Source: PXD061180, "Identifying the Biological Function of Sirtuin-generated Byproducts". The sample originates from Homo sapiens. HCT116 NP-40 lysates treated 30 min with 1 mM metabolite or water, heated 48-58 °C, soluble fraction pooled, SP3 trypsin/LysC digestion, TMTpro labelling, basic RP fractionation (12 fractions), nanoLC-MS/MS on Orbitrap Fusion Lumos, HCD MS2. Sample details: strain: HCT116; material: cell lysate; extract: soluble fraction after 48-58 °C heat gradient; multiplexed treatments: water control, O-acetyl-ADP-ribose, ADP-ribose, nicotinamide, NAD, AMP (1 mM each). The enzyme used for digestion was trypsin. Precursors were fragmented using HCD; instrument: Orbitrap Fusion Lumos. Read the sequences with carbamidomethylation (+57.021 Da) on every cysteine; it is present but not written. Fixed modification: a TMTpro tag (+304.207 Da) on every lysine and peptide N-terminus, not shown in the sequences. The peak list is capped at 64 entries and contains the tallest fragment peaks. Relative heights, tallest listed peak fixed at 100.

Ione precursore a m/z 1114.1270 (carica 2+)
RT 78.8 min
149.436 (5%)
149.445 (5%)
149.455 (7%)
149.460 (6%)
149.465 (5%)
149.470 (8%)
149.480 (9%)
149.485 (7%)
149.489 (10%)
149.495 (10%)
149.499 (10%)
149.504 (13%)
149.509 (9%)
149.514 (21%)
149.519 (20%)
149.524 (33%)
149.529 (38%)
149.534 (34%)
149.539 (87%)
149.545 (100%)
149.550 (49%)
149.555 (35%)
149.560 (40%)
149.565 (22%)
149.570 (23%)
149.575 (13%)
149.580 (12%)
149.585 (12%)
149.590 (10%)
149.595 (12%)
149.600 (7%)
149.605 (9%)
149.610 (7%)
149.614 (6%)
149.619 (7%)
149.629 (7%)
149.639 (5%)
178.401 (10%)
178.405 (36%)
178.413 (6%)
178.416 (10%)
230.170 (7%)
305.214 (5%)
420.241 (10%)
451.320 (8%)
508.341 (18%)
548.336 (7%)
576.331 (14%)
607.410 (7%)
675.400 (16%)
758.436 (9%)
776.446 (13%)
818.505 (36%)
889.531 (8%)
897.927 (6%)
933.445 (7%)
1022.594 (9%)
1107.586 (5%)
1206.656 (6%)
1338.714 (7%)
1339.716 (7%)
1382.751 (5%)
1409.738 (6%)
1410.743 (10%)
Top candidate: DGVVTIGCVGFPNVGK 99%
Elemental formula: C87[13C]14H165N21[15N]4O28S
Mass error: +3.0 ppm
Explained intensity: 18%
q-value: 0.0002
Source protein: Guanine nucleotide-binding protein-like 1 (GNL1, P36915)
Residues: 358-373
Protein's organism: Homo sapiens
Peak annotations: 305.21 is intact tag, 420.24 is b1, 451.32 is y1, 508.34 is y2, 548.34 is a3, 576.33 is b3, 607.41 is y3, 675.40 is b4, 758.44 is b5-18, 776.45 is b5, 818.51 is y5, 889.53 is b6, 1022.59 is y7, 1338.71 is y10, 1339.72 is y10 iso1, 1409.74 is b11